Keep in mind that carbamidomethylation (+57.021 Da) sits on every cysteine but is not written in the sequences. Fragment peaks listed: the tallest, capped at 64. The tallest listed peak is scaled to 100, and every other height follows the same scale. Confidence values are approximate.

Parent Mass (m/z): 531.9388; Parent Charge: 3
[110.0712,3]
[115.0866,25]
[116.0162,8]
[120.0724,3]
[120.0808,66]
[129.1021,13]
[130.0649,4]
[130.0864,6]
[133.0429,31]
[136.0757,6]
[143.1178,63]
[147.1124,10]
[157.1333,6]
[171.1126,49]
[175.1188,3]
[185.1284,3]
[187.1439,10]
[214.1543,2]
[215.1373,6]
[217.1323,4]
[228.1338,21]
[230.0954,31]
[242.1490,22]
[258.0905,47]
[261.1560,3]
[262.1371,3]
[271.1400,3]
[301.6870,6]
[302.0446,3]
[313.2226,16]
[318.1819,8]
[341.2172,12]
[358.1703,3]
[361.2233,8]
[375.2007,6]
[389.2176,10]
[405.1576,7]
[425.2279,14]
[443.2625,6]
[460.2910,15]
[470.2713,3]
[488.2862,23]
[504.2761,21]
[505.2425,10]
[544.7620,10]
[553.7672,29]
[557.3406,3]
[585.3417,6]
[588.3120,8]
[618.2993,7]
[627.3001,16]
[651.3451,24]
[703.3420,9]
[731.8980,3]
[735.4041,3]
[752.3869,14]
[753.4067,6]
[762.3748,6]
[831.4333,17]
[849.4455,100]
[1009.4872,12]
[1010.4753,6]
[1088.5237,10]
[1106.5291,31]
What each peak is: 147.11 -> y1 +K, 262.14 -> y2 +D, 504.28 -> y3 +K[GG], 651.35 -> y4 +F, 752.39 -> y5 +T, 849.45 -> y6 +P, 425.23 -> y6^2, 505.24 -> y7^2 +C, 1106.53 -> y8 +P, 553.77 -> y8^2, 627.30 -> y9^2 +F, 171.11 -> b2 +VA, 228.13 -> b3 +G, 341.22 -> b4 +I, 488.29 -> b5 +F, 585.34 -> b6 +P, 129.10 -> y1-18, 130.09 -> y1-17, 831.43 -> y6-18, 1088.52 -> y8-18, 544.76 -> y8-18^2, 618.30 -> y9-18^2, 703.34 -> y11-18^2, 470.27 -> b5-18, 143.12 -> a2, 313.22 -> a4, 460.29 -> a5, 557.34 -> a6, 230.10 -> int. PC-28, 242.15 -> int. AGI, 258.09 -> int. PC, 318.18 -> int. GIF, 358.17 -> int. K[GG]D, 389.22 -> int. AGIF, 405.16 -> int. FPC, 588.31 -> int. PTFK[GG], 120.08 -> F immonium, 133.04 -> C(cam) immonium
Assignment: VAGIFPCPTFK[GG]DK [near certain]
Modifications: a diglycine remnant of ubiquitin on K11; Elemental formula: C73H112N18O20S; Matched intensity: 84%; Bonds covered: 11 of 12; Protein's organism: Mus musculus; Measured neutral mass: 1592.795 Da; Residues the ladder does not order: V1-A2

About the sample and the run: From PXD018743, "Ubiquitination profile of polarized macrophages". The sample material stems from Mus musculus. Experimental condition: material: macrophages; treatment: vehicle (PBS); extract: K-ε-GG ubiquitin remnant peptide enrichment. Peptides were generated by digestion with trypsin. Acquired on Q Exactive with HCD.